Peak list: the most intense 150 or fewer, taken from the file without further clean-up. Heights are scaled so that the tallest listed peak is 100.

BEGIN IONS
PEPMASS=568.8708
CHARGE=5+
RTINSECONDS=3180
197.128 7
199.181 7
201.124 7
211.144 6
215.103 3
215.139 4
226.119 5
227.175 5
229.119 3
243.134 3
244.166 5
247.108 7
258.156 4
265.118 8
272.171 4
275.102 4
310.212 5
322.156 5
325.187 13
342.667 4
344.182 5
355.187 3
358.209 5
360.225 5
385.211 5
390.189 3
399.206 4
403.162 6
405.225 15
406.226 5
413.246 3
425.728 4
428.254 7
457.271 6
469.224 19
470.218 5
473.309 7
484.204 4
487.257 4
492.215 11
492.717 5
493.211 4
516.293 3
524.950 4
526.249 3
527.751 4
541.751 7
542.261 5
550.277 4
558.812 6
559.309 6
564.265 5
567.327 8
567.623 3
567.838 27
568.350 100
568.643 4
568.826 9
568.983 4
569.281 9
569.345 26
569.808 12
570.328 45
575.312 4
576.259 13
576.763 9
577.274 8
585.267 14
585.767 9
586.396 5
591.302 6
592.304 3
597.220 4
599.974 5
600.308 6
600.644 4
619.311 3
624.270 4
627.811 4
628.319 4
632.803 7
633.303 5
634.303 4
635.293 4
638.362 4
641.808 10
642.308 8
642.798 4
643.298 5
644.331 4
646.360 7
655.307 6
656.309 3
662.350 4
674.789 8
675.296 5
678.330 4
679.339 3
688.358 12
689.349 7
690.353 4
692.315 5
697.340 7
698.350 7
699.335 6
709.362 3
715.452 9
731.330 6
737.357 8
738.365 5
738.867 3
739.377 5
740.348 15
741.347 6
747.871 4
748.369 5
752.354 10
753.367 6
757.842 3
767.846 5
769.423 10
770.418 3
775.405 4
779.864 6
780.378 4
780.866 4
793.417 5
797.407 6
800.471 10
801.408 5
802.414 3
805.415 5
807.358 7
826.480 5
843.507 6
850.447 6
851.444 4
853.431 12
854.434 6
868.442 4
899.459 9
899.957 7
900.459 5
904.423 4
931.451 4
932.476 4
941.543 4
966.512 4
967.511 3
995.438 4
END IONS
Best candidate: ALKC(cam)EEHDVSLPLSEHNEPWFM(ox)R
How sure: 0.99
Mods: carbamidomethylation on C4 and oxidation on M22 | Intensity explained: 20% | Cleavages seen: 11 of 22 | Residues whose order the peaks leave open: A1-E6, H7-D8, P12-L13, S14-H16, N17-E18, M22-R23
Peak annotations: y2-CH4SO 258.156; y2 322.156; y3-CH4SO 405.225; y3-CH4SO iso1 406.226; y3 469.224; b8++ 492.215; b8++ iso1 492.717; b9++ 541.751; b10-H2O++ 576.259; b10-H2O++ iso1 576.763; b10++ 585.267; b10++ iso1 585.767; y4-CH4SO 591.302; y4-CH4SO iso1 592.304; b11-H2O++ 632.803; b11-H2O++ iso1 633.303; b11++ 641.808; b11++ iso1 642.308; y4 655.307; y4 iso1 656.309; y10++ 674.789; y10++ iso1 675.296; y5-CH4SO 688.358; b6 731.330; y5 752.354; y12++ 779.864; y7 995.438

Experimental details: Species listed for the study: Homo sapiens and Mus musculus. Experimental condition: strain: hiPSC-derived induced neurons; material: induced neurons; time: 3 weeks; extract: postsynaptic density fraction. Proteolysis was carried out with trypsin. Instrument = Q Exactive; fragmentation = HCD.